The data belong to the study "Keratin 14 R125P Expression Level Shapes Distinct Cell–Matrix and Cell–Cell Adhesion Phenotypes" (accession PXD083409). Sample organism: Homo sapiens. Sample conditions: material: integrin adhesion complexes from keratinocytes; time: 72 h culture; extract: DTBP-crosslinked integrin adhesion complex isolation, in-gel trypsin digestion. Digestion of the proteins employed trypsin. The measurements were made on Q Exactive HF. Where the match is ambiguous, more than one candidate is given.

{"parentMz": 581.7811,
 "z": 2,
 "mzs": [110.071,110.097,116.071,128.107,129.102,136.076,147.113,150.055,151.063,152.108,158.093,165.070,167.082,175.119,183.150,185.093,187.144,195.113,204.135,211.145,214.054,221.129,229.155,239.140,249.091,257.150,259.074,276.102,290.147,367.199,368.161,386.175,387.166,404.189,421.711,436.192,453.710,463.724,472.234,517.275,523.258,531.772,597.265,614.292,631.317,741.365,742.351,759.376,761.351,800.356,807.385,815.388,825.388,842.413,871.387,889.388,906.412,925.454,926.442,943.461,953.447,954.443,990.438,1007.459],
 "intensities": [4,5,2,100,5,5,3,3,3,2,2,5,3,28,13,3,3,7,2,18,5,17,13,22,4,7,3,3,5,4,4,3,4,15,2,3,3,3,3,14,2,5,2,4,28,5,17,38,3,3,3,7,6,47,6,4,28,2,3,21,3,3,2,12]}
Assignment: (ac)-ITM(ox)QNLNDR
Est. probability: 45%
Next best: (ac)-LTM(ox)QNLNDR 45%
Peak assignments (top candidate): 175.119 y1, 290.147 y2, 517.275 y4, 631.317 y5, 906.412 y7, 453.710 y7^2, 1007.459 y8, 257.150 b2, 404.189 b3, 759.376 b6, 158.093 y1-17, 387.166 y3-17, 614.292 y5-17, 842.413 y7-64, 889.388 y7-17, 421.711 y7-64^2, 943.461 y8-64, 990.438 y8-17, 239.140 b2-18, 386.175 b3-18, 741.365 b6-18, 742.351 b6-17, 128.107 a1, 229.155 a2, 249.091 int TM(ox), 276.102 int M(ox)Q